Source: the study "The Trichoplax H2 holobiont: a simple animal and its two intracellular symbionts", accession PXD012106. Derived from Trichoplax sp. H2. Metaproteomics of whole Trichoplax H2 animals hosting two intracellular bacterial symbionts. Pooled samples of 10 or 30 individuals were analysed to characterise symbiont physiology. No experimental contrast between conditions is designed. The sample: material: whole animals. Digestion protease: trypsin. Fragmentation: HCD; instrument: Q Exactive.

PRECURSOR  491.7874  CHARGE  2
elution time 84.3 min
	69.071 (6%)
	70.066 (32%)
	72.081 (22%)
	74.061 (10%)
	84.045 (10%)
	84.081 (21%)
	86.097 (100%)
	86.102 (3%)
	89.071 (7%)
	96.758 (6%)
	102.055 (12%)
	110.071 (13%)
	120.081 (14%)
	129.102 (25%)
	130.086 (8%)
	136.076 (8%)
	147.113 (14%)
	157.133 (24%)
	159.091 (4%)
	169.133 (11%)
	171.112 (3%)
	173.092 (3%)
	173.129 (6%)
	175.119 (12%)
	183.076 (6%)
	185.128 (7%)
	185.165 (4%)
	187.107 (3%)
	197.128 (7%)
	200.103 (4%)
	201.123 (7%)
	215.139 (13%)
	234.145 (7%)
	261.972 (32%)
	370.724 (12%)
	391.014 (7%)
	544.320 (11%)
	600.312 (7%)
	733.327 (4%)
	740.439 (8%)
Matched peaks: 175.119 [y1 +R], 544.320 [y4 +IQQ], 740.439 [y6 +PV], 370.724 [y6++], 215.139 [a2], 169.133 [internal PV-CO], 197.128 [internal PV], 70.066 [imm. P], 72.081 [imm. V], 84.045 [imm. E-H2O], 86.097 [imm. L/I], 102.055 [imm. E]
Top candidate: IEPVIQQR
Match confidence: good, 85%
Other possibilities: anything else (speculative, 15%)
Molecular formula: C43H75N13O13
Share of listed intensity explained: 49%
Bonds covered: 3 of 7
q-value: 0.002